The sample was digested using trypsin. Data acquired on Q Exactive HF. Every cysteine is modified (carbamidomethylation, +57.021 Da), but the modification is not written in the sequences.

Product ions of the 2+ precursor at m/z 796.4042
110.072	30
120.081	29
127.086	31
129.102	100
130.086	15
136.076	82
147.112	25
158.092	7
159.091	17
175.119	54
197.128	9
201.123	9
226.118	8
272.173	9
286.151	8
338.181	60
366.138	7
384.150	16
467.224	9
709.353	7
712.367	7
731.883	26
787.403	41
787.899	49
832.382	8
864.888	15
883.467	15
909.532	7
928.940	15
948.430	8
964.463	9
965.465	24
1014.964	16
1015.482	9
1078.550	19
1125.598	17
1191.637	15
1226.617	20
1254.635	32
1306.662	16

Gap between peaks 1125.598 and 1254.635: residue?
Gap 129.037: glutamate (E), residue mass 129.043.

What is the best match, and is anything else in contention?
ERDLIQQIEEYR - 0.99

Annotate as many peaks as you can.
imm. Y = 136.076; y1-NH3 = 158.092; y1 = 175.119; b2 = 286.151; y2 = 338.181; b3-NH3 = 384.150; y3 = 467.224; y5 = 709.353; y11²⁺ = 731.883; parent-H2O²⁺ = 787.403; parent-NH3²⁺ = 787.899; b7 = 883.467; y7-NH3 = 948.430; y7 = 965.465; y8 = 1078.550; b9 = 1125.598; y9 = 1191.637; b10 = 1254.635; y10 = 1306.662

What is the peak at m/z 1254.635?
Assignment for m/z 1254.635: b10, i.e. the first 10 residues (ERDLIQQIEE), charge 1+.

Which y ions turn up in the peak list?
y1, y2, y3, y5, y7, y8, y9, y10 and y11.

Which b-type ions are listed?
b2, b7, b9 and b10.

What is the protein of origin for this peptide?
Calcium uniporter protein (DPMN_035706, A0A9D4RN81), residues 183 to 194; the same sequence is also encoded elsewhere (other genes: 1).